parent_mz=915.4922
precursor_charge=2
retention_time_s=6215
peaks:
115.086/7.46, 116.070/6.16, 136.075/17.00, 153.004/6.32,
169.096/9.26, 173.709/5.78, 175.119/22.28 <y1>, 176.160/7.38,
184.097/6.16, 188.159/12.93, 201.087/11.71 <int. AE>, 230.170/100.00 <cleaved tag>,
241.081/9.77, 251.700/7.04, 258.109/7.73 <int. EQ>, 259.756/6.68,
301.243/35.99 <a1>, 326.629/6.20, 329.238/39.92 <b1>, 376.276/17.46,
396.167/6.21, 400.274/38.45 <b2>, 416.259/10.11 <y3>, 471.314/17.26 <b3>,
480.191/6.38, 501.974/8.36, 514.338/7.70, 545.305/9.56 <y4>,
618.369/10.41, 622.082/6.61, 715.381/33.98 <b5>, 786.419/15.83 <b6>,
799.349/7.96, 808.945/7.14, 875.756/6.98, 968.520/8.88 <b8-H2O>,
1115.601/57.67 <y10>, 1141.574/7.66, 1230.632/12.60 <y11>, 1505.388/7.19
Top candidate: [TMT6plex]-VAAEN[Deamidated]ALSVAEEQIR
Probability: 99%
Monoisotopic mass: 1828.9733 Da; Explained intensity: 67%; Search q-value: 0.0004; Protein match: Golgin subfamily B member 1 (GOLGB1, Q14789); Position in protein: 3165-3179; Measured neutral mass: 1828.970 Da; Order not fixed by the main ion series: L7-E11, Q13-I14

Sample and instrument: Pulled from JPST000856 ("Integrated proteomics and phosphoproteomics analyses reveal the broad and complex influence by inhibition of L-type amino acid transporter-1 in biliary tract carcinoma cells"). Material from Homo sapiens was analysed. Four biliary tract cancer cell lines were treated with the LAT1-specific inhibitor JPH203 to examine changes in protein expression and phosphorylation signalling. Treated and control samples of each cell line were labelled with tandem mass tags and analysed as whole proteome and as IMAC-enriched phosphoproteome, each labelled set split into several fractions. Recorded for this sample: strain: KKU-213; material: biliary tract cancer cells; extract: whole proteome. Cleavage enzyme: trypsin. Instrument: Q Exactive.